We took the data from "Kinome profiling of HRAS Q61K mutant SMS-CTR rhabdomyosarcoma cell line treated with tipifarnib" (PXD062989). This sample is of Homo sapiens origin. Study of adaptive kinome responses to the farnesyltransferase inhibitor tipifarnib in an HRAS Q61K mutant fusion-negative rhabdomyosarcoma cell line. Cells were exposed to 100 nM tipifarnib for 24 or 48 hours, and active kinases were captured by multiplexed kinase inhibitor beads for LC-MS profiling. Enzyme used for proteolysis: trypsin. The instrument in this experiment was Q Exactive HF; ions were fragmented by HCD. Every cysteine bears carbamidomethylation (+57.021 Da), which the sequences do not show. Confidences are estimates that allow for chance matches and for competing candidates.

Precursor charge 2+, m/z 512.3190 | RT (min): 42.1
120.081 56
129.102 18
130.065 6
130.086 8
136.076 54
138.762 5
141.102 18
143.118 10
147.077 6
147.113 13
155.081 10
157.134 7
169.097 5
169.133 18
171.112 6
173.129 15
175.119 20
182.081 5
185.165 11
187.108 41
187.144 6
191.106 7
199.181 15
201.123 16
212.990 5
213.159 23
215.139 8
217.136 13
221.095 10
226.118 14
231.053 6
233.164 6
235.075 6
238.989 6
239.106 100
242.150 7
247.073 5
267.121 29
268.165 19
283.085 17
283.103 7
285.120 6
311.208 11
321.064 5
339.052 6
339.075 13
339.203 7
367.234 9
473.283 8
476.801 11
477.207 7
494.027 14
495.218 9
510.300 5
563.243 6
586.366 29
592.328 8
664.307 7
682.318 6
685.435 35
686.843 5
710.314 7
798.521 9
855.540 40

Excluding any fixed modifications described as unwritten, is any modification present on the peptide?
The answer is no.

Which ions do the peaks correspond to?
a2: 141.102
b2: 169.097
y1: 175.119
b3: 226.118
internal PGL: 268.165
a4: 311.208
b4: 339.203
internal PGLV: 367.234
y4: 473.283
y9^2: 476.801
y5: 586.366
y6: 685.435
y7: 798.521
y8: 855.540

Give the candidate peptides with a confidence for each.
APGLVIQAVR [high, 99%]

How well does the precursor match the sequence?
Using the theoretical m/z of 512.3191, one obtains an error of -0.2 ppm.